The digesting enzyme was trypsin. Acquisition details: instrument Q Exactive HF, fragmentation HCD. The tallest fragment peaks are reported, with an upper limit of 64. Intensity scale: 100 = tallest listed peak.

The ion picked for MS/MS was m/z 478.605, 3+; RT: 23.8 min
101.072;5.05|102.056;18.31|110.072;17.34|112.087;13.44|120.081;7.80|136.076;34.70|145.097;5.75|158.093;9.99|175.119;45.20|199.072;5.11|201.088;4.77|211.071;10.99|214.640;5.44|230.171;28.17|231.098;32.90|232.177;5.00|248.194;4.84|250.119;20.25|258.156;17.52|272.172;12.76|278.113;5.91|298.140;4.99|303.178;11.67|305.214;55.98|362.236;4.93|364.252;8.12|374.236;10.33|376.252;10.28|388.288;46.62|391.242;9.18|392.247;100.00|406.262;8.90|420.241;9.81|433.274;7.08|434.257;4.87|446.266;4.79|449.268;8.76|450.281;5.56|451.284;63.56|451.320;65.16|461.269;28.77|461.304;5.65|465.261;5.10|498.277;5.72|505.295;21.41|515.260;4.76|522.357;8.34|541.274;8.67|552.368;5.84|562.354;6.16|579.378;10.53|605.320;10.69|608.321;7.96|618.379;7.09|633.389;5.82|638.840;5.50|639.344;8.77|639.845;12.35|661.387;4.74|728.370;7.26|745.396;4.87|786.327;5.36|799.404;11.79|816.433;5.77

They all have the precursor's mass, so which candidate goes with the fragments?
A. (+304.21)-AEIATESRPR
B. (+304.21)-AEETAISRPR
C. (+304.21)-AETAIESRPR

A
Matched b and y ions by option: 10 for A, 7 for B and 7 for C.

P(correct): 99%
Peaks accounted for: cleaved tag = 305.214; y1 = 175.119; b2 = 505.295; imm E = 102.056; y4^2+ = 258.156; imm R-NH3 = 112.087; y2 = 272.172; y7-NH3 = 799.404; b1 = 376.252; y1-NH3 = 158.093; y6-NH3 = 728.370; b3 = 618.379; y7 = 816.433; y4-NH3 = 498.277; y3^2+ = 214.640; y8^2+ = 465.261; y6 = 745.396